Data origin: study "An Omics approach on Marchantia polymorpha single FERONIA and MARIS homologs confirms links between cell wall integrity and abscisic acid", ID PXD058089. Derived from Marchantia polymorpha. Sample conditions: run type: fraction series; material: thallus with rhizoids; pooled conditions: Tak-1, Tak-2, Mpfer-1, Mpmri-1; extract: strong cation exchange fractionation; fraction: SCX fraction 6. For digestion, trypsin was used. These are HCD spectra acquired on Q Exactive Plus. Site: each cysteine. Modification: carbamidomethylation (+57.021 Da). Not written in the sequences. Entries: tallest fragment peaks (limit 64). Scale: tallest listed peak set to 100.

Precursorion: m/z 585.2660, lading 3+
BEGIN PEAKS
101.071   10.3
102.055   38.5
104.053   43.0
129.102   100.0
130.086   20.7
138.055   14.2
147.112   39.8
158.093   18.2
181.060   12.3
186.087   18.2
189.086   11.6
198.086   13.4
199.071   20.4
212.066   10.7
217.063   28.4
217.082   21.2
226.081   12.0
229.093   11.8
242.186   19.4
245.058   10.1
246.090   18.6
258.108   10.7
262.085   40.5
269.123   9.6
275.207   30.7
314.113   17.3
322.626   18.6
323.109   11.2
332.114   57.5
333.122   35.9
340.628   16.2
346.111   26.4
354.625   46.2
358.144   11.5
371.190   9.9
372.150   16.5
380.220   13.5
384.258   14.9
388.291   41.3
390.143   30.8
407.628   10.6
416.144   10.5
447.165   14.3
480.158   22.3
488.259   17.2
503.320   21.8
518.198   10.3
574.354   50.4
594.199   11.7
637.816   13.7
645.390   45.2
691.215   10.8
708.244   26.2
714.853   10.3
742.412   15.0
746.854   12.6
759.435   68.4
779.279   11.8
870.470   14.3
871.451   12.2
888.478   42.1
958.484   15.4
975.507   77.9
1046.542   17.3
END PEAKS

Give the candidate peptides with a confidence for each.
M[Oxidation]NAM[Oxidation]NNASENAADLKK
Probability correct: 0.99

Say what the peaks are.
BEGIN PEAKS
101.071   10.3 ?
102.055   38.5 imm E
104.053   43.0 imm M
129.102   100.0 y1-18
130.086   20.7 y1-17
138.055   14.2 ?
147.112   39.8 y1
158.093   18.2 int(NA-28)
181.060   12.3 ?
186.087   18.2 int(NA)
189.086   11.6 int(SE-28)
198.086   13.4 b2-64
199.071   20.4 int(SE-18)
212.066   10.7 ?
217.063   28.4 ?
217.082   21.2 int(SE)
226.081   12.0 ?
229.093   11.8 int(NN)
242.186   19.4 int(LK)
245.058   10.1 b2-17
246.090   18.6 ?
258.108   10.7 int(AAD)
262.085   40.5 b2
269.123   9.6 b3-64
275.207   30.7 y2
314.113   17.3 ?
322.626   18.6 ?
323.109   11.2 ?
332.114   57.5 ?
333.122   35.9 b3
340.628   16.2 ?
346.111   26.4 ?
354.625   46.2 ?
358.144   11.5 ?
371.190   9.9 int(AADL)
372.150   16.5 int(NAAD)
380.220   13.5 y7^2
384.258   14.9 ?
388.291   41.3 y3
390.143   30.8 ?
407.628   10.6 ?
416.144   10.5 ?
447.165   14.3 int(NAM[Oxidation]N)
480.158   22.3 b4
488.259   17.2 y9^2
503.320   21.8 y4
518.198   10.3 ?
574.354   50.4 y5
594.199   11.7 b5
637.816   13.7 y12^2
645.390   45.2 y6
691.215   10.8 b6-17
708.244   26.2 b6
714.853   10.3 y14-64^2
742.412   15.0 y7-17
746.854   12.6 y14^2
759.435   68.4 y7
779.279   11.8 b7
870.470   14.3 y8-18
871.451   12.2 y8-17
888.478   42.1 y8
958.484   15.4 y9-17
975.507   77.9 y9
1046.542   17.3 y10
END PEAKS

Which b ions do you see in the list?
b2, b3, b4, b5, b6 and b7.

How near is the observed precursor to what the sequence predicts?
Since the calculated m/z is 585.2663, the error works out to -0.5 ppm.